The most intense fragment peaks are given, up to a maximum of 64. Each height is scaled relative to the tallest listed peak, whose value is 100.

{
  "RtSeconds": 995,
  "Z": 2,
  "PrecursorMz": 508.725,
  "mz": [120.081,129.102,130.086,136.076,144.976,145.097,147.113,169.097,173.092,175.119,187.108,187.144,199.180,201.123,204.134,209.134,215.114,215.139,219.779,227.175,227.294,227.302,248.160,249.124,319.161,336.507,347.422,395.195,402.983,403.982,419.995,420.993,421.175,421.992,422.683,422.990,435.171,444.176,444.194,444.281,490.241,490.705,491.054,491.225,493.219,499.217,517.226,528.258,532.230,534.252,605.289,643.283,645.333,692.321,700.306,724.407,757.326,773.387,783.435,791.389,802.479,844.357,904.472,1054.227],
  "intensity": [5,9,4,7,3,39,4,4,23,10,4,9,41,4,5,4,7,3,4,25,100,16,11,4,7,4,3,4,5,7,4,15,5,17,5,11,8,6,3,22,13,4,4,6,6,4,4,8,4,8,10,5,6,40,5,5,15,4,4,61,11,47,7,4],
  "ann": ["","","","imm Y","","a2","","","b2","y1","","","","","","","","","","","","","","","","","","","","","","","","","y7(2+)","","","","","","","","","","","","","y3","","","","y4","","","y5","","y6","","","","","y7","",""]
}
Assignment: TASGGDYW(kyn)R
Estimated probability: 0.90
Alternative assignments: none found
PTMs: oxidation to kynurenine on W8
Elemental formula: C43H61N13O16
Calculated mass: 1015.4359 Da
Matched intensity: 22%
Bond coverage: 6 of 8
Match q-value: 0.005
Species: Homo sapiens

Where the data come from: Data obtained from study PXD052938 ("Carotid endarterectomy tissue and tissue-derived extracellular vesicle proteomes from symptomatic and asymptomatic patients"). Species of origin: Homo sapiens. The digestion used trypsin. Fragmentation: HCD; instrument: Orbitrap Exploris 480.